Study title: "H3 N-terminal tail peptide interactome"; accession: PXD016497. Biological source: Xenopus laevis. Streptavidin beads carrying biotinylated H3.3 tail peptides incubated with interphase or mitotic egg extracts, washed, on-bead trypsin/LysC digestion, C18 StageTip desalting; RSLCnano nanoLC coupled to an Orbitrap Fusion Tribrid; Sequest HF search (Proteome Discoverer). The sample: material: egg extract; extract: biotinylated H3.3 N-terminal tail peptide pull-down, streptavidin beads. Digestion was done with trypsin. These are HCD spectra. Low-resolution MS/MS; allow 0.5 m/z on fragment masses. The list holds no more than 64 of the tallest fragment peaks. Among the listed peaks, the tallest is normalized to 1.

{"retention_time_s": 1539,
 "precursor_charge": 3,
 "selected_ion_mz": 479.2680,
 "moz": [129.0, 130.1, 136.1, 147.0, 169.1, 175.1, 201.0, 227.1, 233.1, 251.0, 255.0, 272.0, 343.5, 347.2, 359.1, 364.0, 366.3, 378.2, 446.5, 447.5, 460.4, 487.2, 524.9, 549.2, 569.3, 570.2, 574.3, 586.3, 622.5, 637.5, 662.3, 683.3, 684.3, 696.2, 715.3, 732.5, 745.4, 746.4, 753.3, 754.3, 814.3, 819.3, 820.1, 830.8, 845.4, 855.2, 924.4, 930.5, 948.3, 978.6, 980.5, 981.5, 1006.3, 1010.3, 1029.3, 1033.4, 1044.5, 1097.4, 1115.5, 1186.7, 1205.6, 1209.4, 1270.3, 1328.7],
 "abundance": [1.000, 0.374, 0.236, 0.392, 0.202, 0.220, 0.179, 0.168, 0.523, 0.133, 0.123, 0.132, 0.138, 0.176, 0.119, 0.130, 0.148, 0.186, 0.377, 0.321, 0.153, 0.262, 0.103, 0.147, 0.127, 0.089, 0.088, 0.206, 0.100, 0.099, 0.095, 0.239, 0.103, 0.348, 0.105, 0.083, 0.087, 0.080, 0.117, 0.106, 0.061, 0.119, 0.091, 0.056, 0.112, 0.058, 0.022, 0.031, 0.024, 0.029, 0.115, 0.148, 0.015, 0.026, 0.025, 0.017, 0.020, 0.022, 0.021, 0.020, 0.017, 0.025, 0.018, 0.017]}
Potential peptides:
1) IDVKPEAPVQSPR (prob. 99%)
Modifications: none | Elemental formula: C63H106N18O20 | Mass error: -0.6 ppm | Intensity explained: 26% | Backbone bonds with an ion: 9 of 12
Fragment ions: 175.1 is y1, 201.0 is a2, 255.0 is y2-NH3, 272.0 is y2, 359.1 is y3, 378.2 is y7++, 487.2 is y4, 569.3 is y5-NH3, 574.3 is b11-NH3++ or b11-H2O++, 586.3 is y5, 622.5 is b12-H2O++, 662.3 is y12++, 683.3 is y6, 684.3 is y6 isotope, 753.3 is b7, 980.5 is y9